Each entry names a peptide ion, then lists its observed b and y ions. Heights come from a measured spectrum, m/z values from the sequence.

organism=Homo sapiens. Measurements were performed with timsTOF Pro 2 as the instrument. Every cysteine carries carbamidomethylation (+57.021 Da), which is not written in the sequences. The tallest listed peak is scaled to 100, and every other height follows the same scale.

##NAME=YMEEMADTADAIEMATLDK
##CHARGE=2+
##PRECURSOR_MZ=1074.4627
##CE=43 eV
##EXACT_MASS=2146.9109
ProductMz|Relative intensity [%]|label
262.1397|39|y2
295.1111|49|b2
375.2238|63|y3
424.1537|34|b3
476.2715|66|y4
547.3086|30|y5
553.1963|41|b4
678.3491|79|y6
684.2368|100|b5
755.2739|35|b6
807.3917|35|y7
870.3008|66|b7
920.4758|17|y8
971.3485|41|b8
991.5129|29|y9
1042.3856|23|b9
1106.5398|45|y10
1157.4126|19|b10
1177.5769|23|y11
1228.4497|12|b11
1278.6246|14|y12
1341.5337|12|b12
1393.6515|6|y13
1464.6886|12|y14
1470.5763|11|b13
1595.7291|14|y15
END

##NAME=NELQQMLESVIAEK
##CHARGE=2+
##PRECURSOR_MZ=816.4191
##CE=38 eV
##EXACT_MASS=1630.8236
ProductMz|Relative intensity [%]|label
244.0928|94|b2
276.1554|73|y2
347.1925|44|y3
357.1768|60|b3
460.2766|60|y4
485.2354|46|b4
559.3450|18|y5
613.2940|100|b5
646.3770|18|y6
744.3345|40|b6
775.4196|44|y7
857.4186|39|b7
888.5037|75|y8
986.4612|45|b8
1019.5442|88|y9
1073.4932|34|b9
1147.6028|97|y10
1275.6613|62|y11
1285.6456|27|b11
1388.7454|31|y12
END

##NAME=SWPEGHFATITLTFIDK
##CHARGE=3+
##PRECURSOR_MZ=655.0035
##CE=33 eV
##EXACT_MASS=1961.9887
ProductMz|Relative intensity [%]|label
262.1397|77|y2
274.1186|100|b2
375.2238|65|y3
522.2922|62|y4
526.3054|35|y9^2
623.3399|56|y5
732.3983|60|y13^2
736.4240|69|y6
837.4716|14|y7
845.4460|56|y15^2
950.5557|46|y8
1051.6034|30|y9
1122.6405|65|y10
END

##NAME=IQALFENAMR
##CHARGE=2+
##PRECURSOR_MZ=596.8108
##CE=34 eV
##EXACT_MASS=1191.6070
ProductMz|Relative intensity [%]|label
242.1499|34|b2
313.1870|74|b3
491.2395|20|y4
620.2820|46|y5
767.3505|100|y6
887.4622|69|b8
951.4717|86|y8
END

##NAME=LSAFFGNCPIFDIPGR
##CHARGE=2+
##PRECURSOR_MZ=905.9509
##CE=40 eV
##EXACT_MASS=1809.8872
ProductMz|Relative intensity [%]|label
329.1932|72|y3
557.3042|85|y5
566.2973|100|b5
704.3726|68|y6
897.3923|72|b8
914.5094|68|y8
1074.5400|70|y9
1245.6045|25|y11
END

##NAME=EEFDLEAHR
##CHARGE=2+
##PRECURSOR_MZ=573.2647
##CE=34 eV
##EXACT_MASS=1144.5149
ProductMz|Relative intensity [%]|label
259.0925|100|b2
383.2150|62|y3
512.2576|93|y4
625.3416|27|y5
740.3686|69|y6
887.4370|60|y7
END